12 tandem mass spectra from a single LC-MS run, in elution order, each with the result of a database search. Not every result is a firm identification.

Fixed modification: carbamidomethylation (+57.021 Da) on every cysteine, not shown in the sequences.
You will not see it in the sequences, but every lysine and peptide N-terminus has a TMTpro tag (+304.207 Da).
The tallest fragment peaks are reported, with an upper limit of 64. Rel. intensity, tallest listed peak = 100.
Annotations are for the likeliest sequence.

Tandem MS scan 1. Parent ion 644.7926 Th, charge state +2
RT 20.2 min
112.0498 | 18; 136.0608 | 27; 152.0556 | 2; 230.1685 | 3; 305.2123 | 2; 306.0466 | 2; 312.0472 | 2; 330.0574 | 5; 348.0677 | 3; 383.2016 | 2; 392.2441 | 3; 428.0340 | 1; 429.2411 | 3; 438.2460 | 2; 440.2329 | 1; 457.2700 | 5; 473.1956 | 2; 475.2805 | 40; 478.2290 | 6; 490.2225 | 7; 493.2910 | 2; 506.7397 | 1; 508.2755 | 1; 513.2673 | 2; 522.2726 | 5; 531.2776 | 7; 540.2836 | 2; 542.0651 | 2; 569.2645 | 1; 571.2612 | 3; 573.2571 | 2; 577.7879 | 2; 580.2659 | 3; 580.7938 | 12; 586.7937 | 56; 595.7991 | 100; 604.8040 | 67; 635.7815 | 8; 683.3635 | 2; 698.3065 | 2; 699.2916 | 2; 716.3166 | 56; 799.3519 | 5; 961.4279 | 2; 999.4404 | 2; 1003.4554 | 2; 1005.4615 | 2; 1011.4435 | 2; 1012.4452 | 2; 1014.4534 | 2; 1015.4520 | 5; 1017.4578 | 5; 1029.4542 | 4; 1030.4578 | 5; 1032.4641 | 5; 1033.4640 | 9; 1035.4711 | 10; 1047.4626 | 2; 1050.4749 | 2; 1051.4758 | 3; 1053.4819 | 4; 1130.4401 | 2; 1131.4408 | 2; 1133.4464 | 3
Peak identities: nothing assigned
Peptide matches: unassigned

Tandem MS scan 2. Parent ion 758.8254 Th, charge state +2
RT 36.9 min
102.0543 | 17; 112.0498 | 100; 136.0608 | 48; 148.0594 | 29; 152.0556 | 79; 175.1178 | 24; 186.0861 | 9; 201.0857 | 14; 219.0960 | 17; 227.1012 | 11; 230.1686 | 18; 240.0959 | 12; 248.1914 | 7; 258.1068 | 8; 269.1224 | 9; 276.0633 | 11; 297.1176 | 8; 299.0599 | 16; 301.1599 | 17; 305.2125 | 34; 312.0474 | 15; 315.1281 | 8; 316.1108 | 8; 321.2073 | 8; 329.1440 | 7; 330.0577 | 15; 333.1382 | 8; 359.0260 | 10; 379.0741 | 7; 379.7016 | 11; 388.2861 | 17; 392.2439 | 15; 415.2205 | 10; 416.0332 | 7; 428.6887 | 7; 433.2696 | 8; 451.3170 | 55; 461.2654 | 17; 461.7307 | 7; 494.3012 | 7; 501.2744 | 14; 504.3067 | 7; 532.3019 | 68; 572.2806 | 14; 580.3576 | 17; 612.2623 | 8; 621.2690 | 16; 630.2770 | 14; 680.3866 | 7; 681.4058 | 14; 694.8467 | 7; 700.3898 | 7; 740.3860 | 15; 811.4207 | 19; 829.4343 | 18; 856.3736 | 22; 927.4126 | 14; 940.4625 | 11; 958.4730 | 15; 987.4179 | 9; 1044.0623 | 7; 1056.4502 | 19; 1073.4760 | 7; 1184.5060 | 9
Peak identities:
y1: 148.06
y2: 219.10
y4: 333.14
b1: 392.24
b3: 630.28
b5: 856.37
b6: 927.41
b7: 1056.45
b8: 1184.51
y2-H2O: 201.09
y3-H2O: 258.11
y4-H2O: 315.13
b2-H3PO4: 461.27
b3-H3PO4: 532.30
b3-H2O: 612.26
b6-H3PO4: 829.43
b7-H3PO4: 958.47
int. GGA: 186.09
int. AEQ: 329.14
imm(E): 102.05
tag ion: 305.21
Peptide matches: {"SS[Phospho]APEAEQGGAE": "95%"}
Chemical formula: C52[13C]7H95N14[15N]2O28P; Theoretical neutral mass: 1515.6415 Da; Precursor mass error: -3.5 ppm

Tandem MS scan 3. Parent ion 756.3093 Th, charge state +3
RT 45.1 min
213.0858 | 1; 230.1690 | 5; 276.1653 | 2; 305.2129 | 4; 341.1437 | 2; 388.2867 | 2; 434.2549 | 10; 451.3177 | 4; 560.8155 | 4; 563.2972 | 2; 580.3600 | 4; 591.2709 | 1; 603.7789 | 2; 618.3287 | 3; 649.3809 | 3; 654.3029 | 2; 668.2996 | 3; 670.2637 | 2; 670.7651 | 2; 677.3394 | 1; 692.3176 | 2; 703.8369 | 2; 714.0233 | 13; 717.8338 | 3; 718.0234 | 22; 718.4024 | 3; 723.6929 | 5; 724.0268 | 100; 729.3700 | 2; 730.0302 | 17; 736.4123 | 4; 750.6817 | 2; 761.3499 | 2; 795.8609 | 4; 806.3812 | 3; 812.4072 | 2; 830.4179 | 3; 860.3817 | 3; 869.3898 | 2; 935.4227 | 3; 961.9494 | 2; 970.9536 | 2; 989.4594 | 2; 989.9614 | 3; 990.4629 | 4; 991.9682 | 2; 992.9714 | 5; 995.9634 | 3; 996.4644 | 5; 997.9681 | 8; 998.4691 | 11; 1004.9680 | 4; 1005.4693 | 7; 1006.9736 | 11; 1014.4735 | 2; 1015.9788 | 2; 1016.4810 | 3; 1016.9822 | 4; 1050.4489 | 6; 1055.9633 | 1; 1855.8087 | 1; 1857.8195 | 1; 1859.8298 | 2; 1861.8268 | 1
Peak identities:
y2: 276.17
y5: 591.27
y6: 692.32
y11²⁺: 670.26
b1: 434.25
b4-H2O: 729.37
b5-H3PO4: 830.42
tag ion: 305.21
y11²⁺ iso1: 670.77
Peptide matches: {"EPSET[Phospho]PDQCM[Oxidation]TADETR": "75%", "EPS[Phospho]ETPDQCM[Oxidation]TADETR": "5%"}
Positional isomers that this scan does not fully resolve.

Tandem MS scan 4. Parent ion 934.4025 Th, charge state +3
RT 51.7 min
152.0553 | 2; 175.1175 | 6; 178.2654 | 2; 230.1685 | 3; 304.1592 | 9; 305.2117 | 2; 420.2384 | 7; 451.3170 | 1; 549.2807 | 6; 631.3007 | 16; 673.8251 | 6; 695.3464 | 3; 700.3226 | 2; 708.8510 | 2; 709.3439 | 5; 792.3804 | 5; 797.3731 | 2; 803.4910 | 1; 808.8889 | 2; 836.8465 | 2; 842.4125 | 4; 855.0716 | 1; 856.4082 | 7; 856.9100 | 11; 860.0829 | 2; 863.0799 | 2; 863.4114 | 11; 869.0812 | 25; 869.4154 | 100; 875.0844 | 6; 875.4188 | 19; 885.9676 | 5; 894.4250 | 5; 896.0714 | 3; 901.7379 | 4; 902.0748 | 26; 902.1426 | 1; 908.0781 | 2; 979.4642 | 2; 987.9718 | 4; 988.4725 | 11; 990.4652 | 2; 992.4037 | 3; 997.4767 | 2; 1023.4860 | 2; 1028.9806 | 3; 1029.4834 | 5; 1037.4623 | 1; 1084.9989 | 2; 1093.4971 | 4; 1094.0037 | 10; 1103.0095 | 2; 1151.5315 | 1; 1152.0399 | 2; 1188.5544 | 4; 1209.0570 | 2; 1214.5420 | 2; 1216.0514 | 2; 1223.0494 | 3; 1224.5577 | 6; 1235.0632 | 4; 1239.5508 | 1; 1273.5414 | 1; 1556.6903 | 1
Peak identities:
y1: 175.12
y2: 304.16
y5: 631.30
y8: 992.40
b1: 420.24
b2: 549.28
b6: 990.47
b9²⁺: 673.83
b10²⁺: 709.34
y6-H3PO4: 700.32
y7-H3PO4: 797.37
y8-H3PO4: 894.43
b12-H3PO4²⁺: 792.38
b13-H3PO4²⁺: 856.41
precursor-H3PO4³⁺: 901.74
tag ion: 305.21
b13-H3PO4²⁺ iso1: 856.91
Peptide matches: {"DEPSQEAERAPS[Phospho]QPPS[Phospho]PTEER": "98%"}
Chemical formula: C103[13C]7H176N30[15N]2O49P2; Theoretical neutral mass: 2800.1915 Da; Precursor mass error: -2.1 ppm

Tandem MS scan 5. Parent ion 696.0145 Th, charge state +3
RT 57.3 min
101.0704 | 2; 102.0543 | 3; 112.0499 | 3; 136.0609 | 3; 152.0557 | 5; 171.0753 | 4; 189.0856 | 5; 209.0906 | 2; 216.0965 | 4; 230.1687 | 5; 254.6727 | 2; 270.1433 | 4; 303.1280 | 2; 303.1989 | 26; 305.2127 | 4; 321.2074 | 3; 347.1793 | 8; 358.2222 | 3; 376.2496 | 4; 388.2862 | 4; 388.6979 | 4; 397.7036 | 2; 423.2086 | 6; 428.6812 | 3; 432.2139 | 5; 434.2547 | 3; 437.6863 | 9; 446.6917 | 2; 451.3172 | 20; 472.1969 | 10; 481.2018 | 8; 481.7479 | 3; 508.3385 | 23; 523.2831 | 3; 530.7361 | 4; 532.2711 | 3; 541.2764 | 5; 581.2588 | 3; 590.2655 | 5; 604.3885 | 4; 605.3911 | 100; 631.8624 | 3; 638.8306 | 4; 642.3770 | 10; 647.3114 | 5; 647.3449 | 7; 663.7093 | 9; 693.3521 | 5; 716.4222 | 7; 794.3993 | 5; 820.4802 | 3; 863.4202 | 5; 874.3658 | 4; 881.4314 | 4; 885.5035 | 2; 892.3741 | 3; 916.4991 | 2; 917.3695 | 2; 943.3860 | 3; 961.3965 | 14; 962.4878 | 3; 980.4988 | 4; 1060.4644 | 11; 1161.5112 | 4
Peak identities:
y1: 451.32
y2: 508.34
y2²⁺: 254.67
y3: 605.39
y3²⁺: 303.20
y5: 820.48
b1: 376.25
b2: 523.28
b5: 892.37
y4-NH3: 716.42
b4-H3PO4: 693.35
b5-H3PO4: 794.40
b5-H2O: 874.37
b6-H3PO4: 881.43
b6-H2O: 961.40
b7-H3PO4: 980.50
b7-H2O: 1060.46
b8-H2O: 1161.51
int. TS-H2O: 171.08
int. TS: 189.09
int. SQ: 216.10
int. SSQ: 303.13
imm(Q): 101.07
tag ion: 305.21
Peptide matches: {"AM[Oxidation]S[Phospho]TTSVTSSQPGK": "85%", "AM[Oxidation]ST[Phospho]TSVTSSQPGK": "10%"}
Positional isomers that this scan does not fully resolve.
Chemical formula: C71[13C]14H147N18[15N]4O33PS; Theoretical neutral mass: 2085.0310 Da; Precursor mass error: -4.5 ppm

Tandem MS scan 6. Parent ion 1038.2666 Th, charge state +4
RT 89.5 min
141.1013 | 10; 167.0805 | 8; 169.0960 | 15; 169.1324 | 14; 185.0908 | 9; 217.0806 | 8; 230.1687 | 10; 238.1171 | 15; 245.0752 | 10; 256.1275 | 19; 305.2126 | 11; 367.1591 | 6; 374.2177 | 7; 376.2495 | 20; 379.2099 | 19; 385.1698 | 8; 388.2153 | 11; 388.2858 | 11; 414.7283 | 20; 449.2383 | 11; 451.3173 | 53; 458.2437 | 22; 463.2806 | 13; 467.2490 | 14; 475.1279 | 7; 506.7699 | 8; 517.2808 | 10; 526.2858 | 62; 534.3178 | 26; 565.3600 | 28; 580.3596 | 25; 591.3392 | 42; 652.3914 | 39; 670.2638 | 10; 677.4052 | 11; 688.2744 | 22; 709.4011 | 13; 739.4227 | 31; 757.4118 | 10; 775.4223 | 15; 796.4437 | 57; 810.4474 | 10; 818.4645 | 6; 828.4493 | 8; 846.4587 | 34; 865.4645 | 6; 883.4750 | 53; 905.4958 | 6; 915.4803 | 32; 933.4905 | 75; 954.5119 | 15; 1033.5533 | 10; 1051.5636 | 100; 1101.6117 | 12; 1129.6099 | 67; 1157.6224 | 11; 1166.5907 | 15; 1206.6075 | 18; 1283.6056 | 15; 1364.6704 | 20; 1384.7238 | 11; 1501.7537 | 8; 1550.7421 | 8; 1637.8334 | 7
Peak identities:
y1: 451.32
y2: 565.36
y3: 652.39
y4: 739.42
y5: 796.44
y6: 883.48
y7: 954.51
y8: 1051.56
y8²⁺: 526.29
y9: 1166.59
b1: 376.25
b2: 463.28
b3: 534.32
b4: 591.34
b6: 775.42
b7: 846.46
b8: 933.49
b10: 1129.61
b13: 1384.72
b23²⁺: 1206.61
y6-H2O: 865.46
y8-H2O: 1033.55
y8-H2O²⁺: 517.28
b6-H2O: 757.41
b7-H2O: 828.45
b8-H2O: 915.48
b16-H3PO4: 1637.83
b23-H3PO4²⁺: 1157.62
a7: 818.46
a8: 905.50
a10: 1101.61
int. AP-CO: 141.10
int. PS-H2O: 167.08
int. AP: 169.10
int. PS: 185.09
int. SE: 217.08
int. PSA-H2O: 238.12
int. PSA: 256.13
int. PASE: 385.17
tag ion: 305.21
Peptide matches: {"ASAGPSASPVPSAPSS[Phospho]PRPAAALPASESTDPASGSSNK": "75%", "ASAGPSASPVPSAPS[Phospho]SPRPAAALPASESTDPASGSSNK": "20%"}
Positional isomers that this scan does not fully resolve.

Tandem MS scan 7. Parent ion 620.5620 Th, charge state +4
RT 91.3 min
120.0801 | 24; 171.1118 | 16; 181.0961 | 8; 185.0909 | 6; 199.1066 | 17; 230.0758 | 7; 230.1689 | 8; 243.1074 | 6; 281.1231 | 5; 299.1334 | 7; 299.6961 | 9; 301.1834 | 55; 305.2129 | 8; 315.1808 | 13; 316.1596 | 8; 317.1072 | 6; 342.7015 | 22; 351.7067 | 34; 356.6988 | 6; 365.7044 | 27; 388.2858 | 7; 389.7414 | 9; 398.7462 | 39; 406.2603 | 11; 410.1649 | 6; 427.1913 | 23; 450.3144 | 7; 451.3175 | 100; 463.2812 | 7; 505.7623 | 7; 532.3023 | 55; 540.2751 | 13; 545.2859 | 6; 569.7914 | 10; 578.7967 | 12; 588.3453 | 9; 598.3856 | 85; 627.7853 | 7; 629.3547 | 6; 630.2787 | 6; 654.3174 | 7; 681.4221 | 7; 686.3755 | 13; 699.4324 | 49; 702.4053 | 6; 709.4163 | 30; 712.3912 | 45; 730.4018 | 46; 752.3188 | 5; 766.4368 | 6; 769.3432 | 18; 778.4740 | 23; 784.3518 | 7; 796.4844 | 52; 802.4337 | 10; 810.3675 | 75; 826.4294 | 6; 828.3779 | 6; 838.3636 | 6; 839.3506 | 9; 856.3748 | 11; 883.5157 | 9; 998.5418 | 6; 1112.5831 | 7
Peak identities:
y1: 451.32
y2: 598.39
y2²⁺: 299.70
y3: 699.43
y4: 796.48
y4²⁺: 398.75
y5: 883.52
y6: 998.54
y7: 1112.58
y12²⁺: 826.43
b1: 406.26
b2: 463.28
b3: 630.28
b5: 828.38
y3-H2O: 681.42
y4-H2O: 778.47
y4-H2O²⁺: 389.74
b3-H3PO4: 532.30
b4-H3PO4: 629.35
b5-H3PO4: 730.40
b5-H2O: 810.37
int. PT-CO: 171.11
int. PT-H2O: 181.10
int. PS: 185.09
int. PT: 199.11
int. ND: 230.08
int. NQ: 243.11
int. PSN-H2O: 281.12
int. PSN: 299.13
int. NDS: 317.11
int. PSNQ: 427.19
int. PSNQL: 540.28
int. PSNQLN: 654.32
imm(F): 120.08
tag ion: 305.21
Peptide matches: {"TGS[Phospho]PTPSNQLNDSPTFK": "99%"}
Chemical formula: C92[13C]14H170N23[15N]4O38P; Theoretical neutral mass: 2478.2289 Da; Precursor mass error: -4.0 ppm

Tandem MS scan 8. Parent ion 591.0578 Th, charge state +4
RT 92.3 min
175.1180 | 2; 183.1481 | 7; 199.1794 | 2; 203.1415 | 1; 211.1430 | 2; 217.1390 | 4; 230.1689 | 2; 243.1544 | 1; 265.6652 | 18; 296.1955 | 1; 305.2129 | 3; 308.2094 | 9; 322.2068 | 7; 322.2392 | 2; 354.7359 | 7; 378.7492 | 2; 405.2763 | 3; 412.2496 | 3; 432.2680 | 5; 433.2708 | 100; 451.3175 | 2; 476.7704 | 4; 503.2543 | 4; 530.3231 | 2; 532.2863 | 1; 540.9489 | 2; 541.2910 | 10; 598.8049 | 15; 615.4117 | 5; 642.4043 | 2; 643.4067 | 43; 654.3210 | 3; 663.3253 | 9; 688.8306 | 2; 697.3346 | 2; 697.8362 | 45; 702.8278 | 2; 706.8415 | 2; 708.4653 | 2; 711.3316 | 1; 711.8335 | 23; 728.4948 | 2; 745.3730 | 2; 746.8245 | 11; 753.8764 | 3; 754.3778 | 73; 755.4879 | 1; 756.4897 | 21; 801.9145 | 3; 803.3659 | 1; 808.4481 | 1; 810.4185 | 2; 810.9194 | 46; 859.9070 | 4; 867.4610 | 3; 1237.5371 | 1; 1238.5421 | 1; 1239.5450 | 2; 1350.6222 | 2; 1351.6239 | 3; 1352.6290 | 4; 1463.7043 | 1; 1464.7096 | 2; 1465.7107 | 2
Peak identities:
y1: 175.12
y2³⁺: 203.14
y3: 708.47
y3²⁺: 354.74
y4²⁺: 412.25
y5²⁺: 476.77
y6²⁺: 541.29
y7²⁺: 598.80
y8²⁺: 663.33
y9²⁺: 746.82
y10²⁺: 803.37
y11²⁺: 859.91
b1: 433.27
b2: 530.32
b3: 643.41
b4: 756.49
y6-H2O²⁺: 532.29
y8-H2O²⁺: 654.32
y9-H3PO4²⁺: 697.84
y10-H3PO4²⁺: 754.38
y11-H3PO4²⁺: 810.92
y12-H3PO4²⁺: 867.46
a1: 405.28
a3: 615.41
a4: 728.49
int. PL-CO: 183.15
int. PL: 211.14
tag ion: 305.21
Peptide matches: {"QPLLLS[Phospho]EDEEDTKR": "95%"}
Chemical formula: C86[13C]14H168N21[15N]4O37P; Theoretical neutral mass: 2360.2122 Da; Precursor mass error: -4.3 ppm

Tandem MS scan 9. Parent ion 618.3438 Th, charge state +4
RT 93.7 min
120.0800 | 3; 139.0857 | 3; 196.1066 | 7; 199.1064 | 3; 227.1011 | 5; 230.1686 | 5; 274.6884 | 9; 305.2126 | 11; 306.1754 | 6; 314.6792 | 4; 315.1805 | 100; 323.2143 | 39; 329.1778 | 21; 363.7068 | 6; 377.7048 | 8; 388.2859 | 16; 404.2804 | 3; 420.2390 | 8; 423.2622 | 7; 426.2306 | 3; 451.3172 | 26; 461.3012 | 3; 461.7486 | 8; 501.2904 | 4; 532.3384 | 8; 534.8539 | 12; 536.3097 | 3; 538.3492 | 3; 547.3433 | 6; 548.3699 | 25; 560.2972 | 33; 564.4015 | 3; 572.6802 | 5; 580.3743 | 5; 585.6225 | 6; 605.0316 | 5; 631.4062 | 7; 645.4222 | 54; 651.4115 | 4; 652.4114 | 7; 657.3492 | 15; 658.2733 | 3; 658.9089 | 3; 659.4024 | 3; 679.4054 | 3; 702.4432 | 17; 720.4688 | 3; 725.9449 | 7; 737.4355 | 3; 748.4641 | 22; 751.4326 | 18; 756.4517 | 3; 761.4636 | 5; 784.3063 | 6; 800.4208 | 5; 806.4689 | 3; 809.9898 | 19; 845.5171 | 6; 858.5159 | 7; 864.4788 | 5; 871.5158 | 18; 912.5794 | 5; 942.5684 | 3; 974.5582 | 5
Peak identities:
y1: 451.32
y2: 548.37
y2²⁺: 274.69
y3: 645.42
y3²⁺: 323.21
y5: 871.52
y6²⁺: 652.41
y7²⁺: 725.94
y8²⁺: 761.46
y9²⁺: 809.99
y10²⁺: 858.52
y10³⁺: 572.68
y11³⁺: 605.03
b1: 420.24
b3: 658.27
b9²⁺: 800.42
y4-H2O: 756.45
b3-H3PO4: 560.30
b4-H3PO4: 657.35
b9-H3PO4²⁺: 751.43
b11-H3PO4²⁺: 864.48
int. PE-CO: 199.11
int. PE: 227.10
int. FK: 580.37
int. AFK: 651.41
int. KPE: 659.40
int. PAFK: 748.46
int. FKPE: 806.47
int. PPAFK: 845.52
int. PPPAFK: 942.57
int. PAFKPE: 974.56
imm(F): 120.08
tag ion: 305.21
Peptide matches: {"DAS[Phospho]PPPAFKPEPPK": "98%"}
Chemical formula: C93[13C]21H180N19[15N]6O32P; Theoretical neutral mass: 2469.3490 Da; Precursor mass error: -1.2 ppm

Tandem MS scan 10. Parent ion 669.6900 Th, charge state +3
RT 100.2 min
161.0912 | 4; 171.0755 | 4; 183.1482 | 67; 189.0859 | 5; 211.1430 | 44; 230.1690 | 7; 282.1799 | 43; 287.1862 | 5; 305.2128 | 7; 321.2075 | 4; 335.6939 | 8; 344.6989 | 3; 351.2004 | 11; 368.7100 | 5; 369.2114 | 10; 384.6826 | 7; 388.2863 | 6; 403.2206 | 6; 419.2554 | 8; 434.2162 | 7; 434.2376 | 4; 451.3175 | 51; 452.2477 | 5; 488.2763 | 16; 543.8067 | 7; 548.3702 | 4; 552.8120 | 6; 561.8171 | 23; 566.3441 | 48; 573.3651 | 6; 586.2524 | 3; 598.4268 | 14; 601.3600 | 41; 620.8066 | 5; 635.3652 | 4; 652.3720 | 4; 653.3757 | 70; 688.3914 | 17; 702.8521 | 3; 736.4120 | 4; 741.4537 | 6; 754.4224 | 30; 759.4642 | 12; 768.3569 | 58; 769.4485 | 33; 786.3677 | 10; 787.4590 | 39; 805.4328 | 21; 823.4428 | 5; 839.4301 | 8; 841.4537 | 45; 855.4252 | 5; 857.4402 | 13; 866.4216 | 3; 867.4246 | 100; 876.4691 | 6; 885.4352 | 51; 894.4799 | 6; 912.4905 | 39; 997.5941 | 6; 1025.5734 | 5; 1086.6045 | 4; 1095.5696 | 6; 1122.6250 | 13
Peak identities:
y1: 451.32
y2: 566.34
y3: 653.38
y4: 754.42
y5: 841.45
y6: 912.49
y7: 1025.57
y8: 1122.63
y8²⁺: 561.82
b1: 419.26
b2: 586.25
b4: 786.37
b5: 885.44
b7: 1095.57
y3-H2O: 635.37
y4-H2O: 736.41
y4-H2O²⁺: 368.71
y5-H2O: 823.44
y6-H2O: 894.48
y8-H2O²⁺: 552.81
b2-H3PO4: 488.28
b3-H3PO4: 601.36
b4-H3PO4: 688.39
b4-H2O: 768.36
b5-H3PO4: 787.46
b5-H2O: 867.42
b7-H3PO4: 997.59
a5: 857.44
int. ST-CO: 161.09
int. ST-H2O: 171.08
int. PI-CO: 183.15
int. ST: 189.09
int. PI: 211.14
int. PIA: 282.18
int. PIAS: 369.21
tag ion: 305.21
Peptide matches: {"NS[Phospho]ISVPIASTSDK": "99%"}
Chemical formula: C71[13C]14H146N17[15N]4O31P; Theoretical neutral mass: 2006.0582 Da; Precursor mass error: -5.0 ppm

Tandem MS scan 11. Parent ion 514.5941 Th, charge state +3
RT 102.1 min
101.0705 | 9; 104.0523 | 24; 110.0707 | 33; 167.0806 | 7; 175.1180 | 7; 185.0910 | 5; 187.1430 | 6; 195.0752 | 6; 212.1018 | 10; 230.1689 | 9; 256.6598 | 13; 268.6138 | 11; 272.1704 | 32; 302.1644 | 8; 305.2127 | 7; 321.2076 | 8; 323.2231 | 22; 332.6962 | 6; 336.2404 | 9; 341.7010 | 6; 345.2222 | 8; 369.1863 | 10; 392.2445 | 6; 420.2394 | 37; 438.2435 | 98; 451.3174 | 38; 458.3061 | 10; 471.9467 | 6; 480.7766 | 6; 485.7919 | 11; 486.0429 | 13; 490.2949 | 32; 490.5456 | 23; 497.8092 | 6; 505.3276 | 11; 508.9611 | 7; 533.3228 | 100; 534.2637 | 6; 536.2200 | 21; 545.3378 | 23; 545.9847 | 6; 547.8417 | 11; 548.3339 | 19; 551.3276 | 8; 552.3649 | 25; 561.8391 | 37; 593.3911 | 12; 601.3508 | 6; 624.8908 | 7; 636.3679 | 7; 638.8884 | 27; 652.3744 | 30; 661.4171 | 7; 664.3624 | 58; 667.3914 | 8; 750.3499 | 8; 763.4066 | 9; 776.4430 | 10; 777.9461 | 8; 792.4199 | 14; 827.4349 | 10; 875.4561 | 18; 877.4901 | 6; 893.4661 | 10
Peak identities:
y1: 175.12
y2: 272.17
y4: 536.22
y4²⁺: 268.61
y6: 750.35
b1: 420.24
b2: 533.32
b3: 664.36
b4: 792.42
b5: 893.47
y4-H3PO4: 438.24
y5-H3PO4: 551.33
y6-H3PO4: 652.37
b5-H2O: 875.46
a1: 392.24
a2: 505.33
a3: 636.37
imm(Q): 101.07
imm(M): 104.05
tag ion: 305.21
Peptide matches: {"DLMQTLPS[Phospho]PR": "98%"}
Chemical formula: C57[13C]7H110N15[15N]2O22PS; Theoretical neutral mass: 1540.7645 Da; Precursor mass error: -2.6 ppm

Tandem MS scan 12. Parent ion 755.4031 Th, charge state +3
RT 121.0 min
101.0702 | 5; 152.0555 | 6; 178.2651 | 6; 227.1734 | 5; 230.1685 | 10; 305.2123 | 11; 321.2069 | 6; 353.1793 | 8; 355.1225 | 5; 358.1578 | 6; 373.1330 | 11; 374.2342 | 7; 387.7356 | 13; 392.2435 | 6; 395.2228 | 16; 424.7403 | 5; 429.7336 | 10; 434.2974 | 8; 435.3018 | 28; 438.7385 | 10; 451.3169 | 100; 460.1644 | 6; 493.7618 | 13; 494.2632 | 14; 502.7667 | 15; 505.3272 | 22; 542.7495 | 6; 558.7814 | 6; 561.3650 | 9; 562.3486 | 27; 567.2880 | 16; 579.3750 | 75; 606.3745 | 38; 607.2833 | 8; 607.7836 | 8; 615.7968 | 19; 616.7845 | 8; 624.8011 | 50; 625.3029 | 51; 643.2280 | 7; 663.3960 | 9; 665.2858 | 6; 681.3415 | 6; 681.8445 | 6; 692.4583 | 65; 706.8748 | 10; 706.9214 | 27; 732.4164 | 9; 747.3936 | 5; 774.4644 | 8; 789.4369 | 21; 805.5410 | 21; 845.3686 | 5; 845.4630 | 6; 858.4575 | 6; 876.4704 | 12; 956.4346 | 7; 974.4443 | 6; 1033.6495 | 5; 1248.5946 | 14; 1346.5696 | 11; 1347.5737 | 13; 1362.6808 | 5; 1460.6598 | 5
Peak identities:
y1: 451.32
y2: 579.38
y3: 692.46
y4: 805.54
y6: 1033.65
b1: 392.24
b2: 505.33
b3: 606.37
b4: 663.40
b7: 974.44
b10: 1346.57
y2-H2O: 561.37
y2-NH3: 562.35
b5-H3PO4: 732.42
b6-H3PO4: 789.44
b7-H3PO4: 876.47
b7-H2O: 956.43
b10-H3PO4: 1248.59
int. LL: 227.17
int. QED-H2O: 355.12
int. EDL: 358.16
int. QED: 373.13
int. SQED: 460.16
imm(Q): 101.07
tag ion: 305.21
b10 iso1: 1347.57
Peptide matches: {"SLTGS[Phospho]GSQEDLLLQK": "98%"}
Chemical formula: C82[13C]14H165N20[15N]4O35P; Theoretical neutral mass: 2263.1958 Da; Precursor mass error: -3.7 ppm

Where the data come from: Recorded for this sample: fraction: 1. Cleaved with trypsin. Fragmentation | HCD.